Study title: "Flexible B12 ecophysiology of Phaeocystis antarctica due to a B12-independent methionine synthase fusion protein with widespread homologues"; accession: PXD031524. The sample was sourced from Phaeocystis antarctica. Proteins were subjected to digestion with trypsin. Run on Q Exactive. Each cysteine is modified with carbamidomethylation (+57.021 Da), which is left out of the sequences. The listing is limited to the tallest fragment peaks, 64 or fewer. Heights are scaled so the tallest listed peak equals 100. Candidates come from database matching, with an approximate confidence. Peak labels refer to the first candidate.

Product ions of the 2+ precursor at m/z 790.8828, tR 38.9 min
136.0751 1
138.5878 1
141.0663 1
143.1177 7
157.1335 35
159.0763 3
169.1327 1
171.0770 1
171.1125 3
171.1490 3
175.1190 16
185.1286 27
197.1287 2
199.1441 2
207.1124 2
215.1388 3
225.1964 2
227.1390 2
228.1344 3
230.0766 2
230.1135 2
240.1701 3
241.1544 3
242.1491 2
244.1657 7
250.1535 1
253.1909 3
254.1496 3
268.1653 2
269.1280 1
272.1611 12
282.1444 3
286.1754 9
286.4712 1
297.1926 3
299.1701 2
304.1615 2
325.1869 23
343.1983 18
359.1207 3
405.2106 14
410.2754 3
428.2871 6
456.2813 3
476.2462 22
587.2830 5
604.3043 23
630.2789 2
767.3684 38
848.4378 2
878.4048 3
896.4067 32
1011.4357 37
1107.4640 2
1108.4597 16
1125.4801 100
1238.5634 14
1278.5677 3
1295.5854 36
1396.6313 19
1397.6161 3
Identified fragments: 136.0751 immonium Y, 141.0663 int TG-H2O, 143.1177 int GI-CO, 157.1335 a2, 159.0763 int TG, 171.1125 int GI, 175.1190 y1, 185.1286 b2, 197.1287 int LT-H2O, 215.1388 int LT, 228.1344 int IN, 230.0766 int ND, 254.1496 int LTG-H2O, 268.1653 b3-H2O, 272.1611 int LTG, 286.1754 b3, 304.1615 y2, 325.1869 b4-H2O, 343.1983 b4, 359.1207 int NDE, 405.2106 y3, 428.2871 a5, 456.2813 b5, 476.2462 y4, 587.2830 y5-NH3, 604.3043 y5, 767.3684 y6, 878.4048 y7-H2O, 896.4067 y7, 1011.4357 y8, 1107.4640 y9-H2O, 1108.4597 y9-NH3, 1125.4801 y9, 1238.5634 y10, 1278.5677 y11-NH3, 1295.5854 y11, 1396.6313 y12
Sequences that fit:
* ALTGINDEYQATER (prob. 0.99)
Mods: none
Molecular formula: C66H105N19O26
Precursor error: +2.0 ppm
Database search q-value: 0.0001
From protein: ADF-H domain-containing protein (PANT1444_LOCUS8595, A0A7S0HFZ0)
Location: 110-123
Neutral mass: 1579.751 Da
Order not shown by the fragments: A1-L2